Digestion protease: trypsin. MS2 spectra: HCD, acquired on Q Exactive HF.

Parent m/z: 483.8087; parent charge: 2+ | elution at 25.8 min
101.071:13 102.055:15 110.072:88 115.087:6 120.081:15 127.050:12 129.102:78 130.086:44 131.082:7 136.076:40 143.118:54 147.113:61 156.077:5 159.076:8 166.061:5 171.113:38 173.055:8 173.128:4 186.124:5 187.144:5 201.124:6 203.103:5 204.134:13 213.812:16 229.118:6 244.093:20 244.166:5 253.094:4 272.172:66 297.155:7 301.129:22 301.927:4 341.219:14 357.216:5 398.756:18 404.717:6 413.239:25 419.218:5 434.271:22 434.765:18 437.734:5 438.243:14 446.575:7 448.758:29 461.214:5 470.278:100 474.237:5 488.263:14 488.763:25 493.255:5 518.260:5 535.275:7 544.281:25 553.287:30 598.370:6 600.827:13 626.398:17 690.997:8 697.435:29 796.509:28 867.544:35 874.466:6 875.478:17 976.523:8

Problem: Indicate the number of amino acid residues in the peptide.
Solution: Its length is 9 residues.

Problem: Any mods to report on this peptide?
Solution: No modification to report.

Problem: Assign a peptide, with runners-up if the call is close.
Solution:
#1 VAVVRTPPK [99%]

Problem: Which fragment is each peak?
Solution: {"y1-H2O": 129.102, "y1-NH3": 130.086, "a2": 143.118, "y1": 147.113, "b2": 171.113, "y2": 244.166, "y3": 341.219, "y7++": 398.756, "y8++": 434.271, "y5": 598.370, "b6": 626.398, "y6": 697.435, "y7": 796.509, "y8": 867.544}

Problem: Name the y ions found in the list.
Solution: y1, y2, y3, y5, y6, y7 and y8.

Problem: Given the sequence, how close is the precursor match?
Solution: m/z calculated: 483.8084. Resulting error: +0.7 ppm.

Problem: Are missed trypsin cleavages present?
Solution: Yes: after R5 (1 in all).

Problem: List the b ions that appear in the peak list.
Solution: b2 and b6.